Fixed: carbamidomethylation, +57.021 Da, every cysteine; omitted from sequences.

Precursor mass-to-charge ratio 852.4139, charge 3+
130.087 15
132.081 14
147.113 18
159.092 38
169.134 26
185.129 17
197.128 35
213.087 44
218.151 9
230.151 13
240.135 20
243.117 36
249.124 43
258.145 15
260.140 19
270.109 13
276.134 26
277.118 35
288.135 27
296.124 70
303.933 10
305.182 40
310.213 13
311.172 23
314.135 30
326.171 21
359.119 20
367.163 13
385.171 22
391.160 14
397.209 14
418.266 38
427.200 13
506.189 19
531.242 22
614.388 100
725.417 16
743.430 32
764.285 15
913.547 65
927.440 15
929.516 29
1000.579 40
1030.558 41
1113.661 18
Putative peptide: EFFQDDVFPDTAITWEPVLSAK
Assignment confidence: good, 90%
Close rivals: none found
Modifications: none | Molecular formula: C120H171N25O37 | Calculated monoisotopic mass: 2554.2268 Da | Share of listed intensity explained: 56% | Bonds covered: 9 of 21 | From protein: Coronin (CORO7, F7ALQ9) | Order not fixed by the main ion series: E1-F2, F3-I13, P17-V18
Assignments:
y6+	614.388
int(PDT-H2O)	296.124
a2+	249.124
y9+	1030.558
y3+	305.182
y4+	418.266
Imm-W	159.092
b2+	277.118
y7+	743.430
int(PDT)	314.135
y8+	929.516
int(PDTA)	385.171
int(EPV)	326.171
int(QDD)	359.119
int(FQDD)	506.189
y1+	147.113
y7-H2O+	725.417
b6-H2O+	764.285
y1-NH3+	130.087
int(FQD)	391.160
int(PVL)	310.213
y2+	218.151

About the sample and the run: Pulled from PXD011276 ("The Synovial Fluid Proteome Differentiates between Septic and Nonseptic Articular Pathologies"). Organism(s): Equus caballus. Sample details: material: synovial fluid; health: healthy; collection: post mortem, abattoir; extract: ProteoMiner low-abundance protein enrichment, on-bead tryptic digest. Proteolytic enzyme: trypsin. Acquired on Q Exactive.